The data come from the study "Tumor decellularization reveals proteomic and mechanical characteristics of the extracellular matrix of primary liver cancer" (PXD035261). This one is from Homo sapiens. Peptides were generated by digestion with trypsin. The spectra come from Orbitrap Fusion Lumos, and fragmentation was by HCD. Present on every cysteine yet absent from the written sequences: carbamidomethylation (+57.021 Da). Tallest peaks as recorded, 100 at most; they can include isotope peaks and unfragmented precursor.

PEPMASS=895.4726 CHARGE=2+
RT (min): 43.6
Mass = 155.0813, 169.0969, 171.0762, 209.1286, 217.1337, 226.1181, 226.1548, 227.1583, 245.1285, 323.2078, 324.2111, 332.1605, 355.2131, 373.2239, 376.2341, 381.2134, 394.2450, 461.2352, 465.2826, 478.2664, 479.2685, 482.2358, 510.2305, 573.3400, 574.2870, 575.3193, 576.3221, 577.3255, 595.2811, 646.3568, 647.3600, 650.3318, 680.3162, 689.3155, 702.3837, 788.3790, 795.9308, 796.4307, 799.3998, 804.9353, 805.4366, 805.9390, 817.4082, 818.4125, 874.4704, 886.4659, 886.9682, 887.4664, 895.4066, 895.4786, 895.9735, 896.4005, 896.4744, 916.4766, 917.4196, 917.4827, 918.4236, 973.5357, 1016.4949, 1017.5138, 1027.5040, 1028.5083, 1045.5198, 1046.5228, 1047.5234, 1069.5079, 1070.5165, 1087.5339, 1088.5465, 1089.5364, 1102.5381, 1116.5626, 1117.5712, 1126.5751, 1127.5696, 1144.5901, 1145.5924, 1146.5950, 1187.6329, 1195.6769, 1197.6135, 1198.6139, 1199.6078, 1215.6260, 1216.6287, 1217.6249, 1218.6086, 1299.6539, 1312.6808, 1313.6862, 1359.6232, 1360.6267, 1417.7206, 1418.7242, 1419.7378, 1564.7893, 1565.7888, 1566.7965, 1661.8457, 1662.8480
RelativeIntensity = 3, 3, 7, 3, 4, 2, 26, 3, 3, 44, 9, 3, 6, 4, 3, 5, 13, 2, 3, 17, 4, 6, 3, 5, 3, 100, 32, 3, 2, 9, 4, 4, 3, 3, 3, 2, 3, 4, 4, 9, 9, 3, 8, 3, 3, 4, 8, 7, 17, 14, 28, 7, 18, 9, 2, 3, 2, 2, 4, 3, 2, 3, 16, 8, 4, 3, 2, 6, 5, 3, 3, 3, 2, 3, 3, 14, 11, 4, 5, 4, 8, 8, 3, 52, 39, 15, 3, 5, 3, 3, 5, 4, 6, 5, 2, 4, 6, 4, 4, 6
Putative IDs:
1. KPFSIEDVEVAPPKAY: 0.99
Mods: none
Precursor mass error: +0.5 ppm
Intensity explained: 85%
Protein: All-trans-retinol dehydrogenase [NAD(+)] ADH1B (ADH1B, P00325)
Location: 20-35
Organism: Homo sapiens
Precursor neutral mass: 1788.931 Da
Cleavage: one end was not made by the enzyme
Stretches of unproven order: S4-I5, K14-A15
Annotated peaks: [(381.21, "y3"), (478.27, "y4"), (575.32, "y5"), (646.36, "y6"), (874.47, "y8"), (973.54, "y9"), (1417.72, "y13"), (1564.79, "y14"), (1661.85, "y15"), (226.15, "b2"), (373.22, "b3"), (573.34, "b5"), (702.38, "b6"), (817.41, "b7"), (916.48, "b8"), (1045.52, "b9"), (1144.59, "b10"), (1215.63, "b11"), (1312.68, "b12"), (804.94, "b15 2+"), (461.24, "y4-NH3"), (209.13, "b2-NH3"), (355.21, "b3-H2O"), (799.40, "b7-H2O"), (1027.50, "b9-H2O"), (1126.58, "b10-H2O"), (1127.57, "b10-NH3"), (1197.61, "b11-H2O"), (795.93, "b15-H2O 2+"), (1187.63, "a11"), (886.47, "prec-H2O 2+"), (895.48, "prec 2+"), (169.10, "internal-AP"), (217.13, "internal-PF-CO"), (245.13, "internal-PF"), (323.21, "internal-PPK"), (332.16, "internal-PFS"), (394.25, "internal-APPK"), (574.29, "internal-PFSIE"), (689.32, "internal-PFSIED"), (227.16, "b2 M+1"), (324.21, "internal-PPK M+1"), (479.27, "y4 M+1"), (576.32, "y5 M+1"), (577.33, "y5 M+2"), (647.36, "y6 M+1"), (796.43, "b15-H2O 2+ M+1"), (805.44, "b15 2+ M+1"), (805.94, "b15 2+ M+2"), (818.41, "b7 M+1"), (886.97, "prec-H2O 2+ M+1"), (887.47, "prec-H2O 2+ M+2"), (895.97, "prec 2+ M+1"), (896.47, "prec 2+ M+2"), (917.48, "b8 M+1"), (1028.51, "b9-H2O M+1"), (1046.52, "b9 M+1"), (1047.52, "b9 M+2"), (1145.59, "b10 M+1"), (1146.60, "b10 M+2"), (1198.61, "b11-H2O M+1"), (1199.61, "b11-H2O M+2"), (1216.63, "b11 M+1"), (1217.62, "b11 M+2"), (1313.69, "b12 M+1"), (1418.72, "y13 M+1"), (1419.74, "y13 M+2"), (1565.79, "y14 M+1"), (1566.80, "y14 M+2"), (1662.85, "y15 M+1")]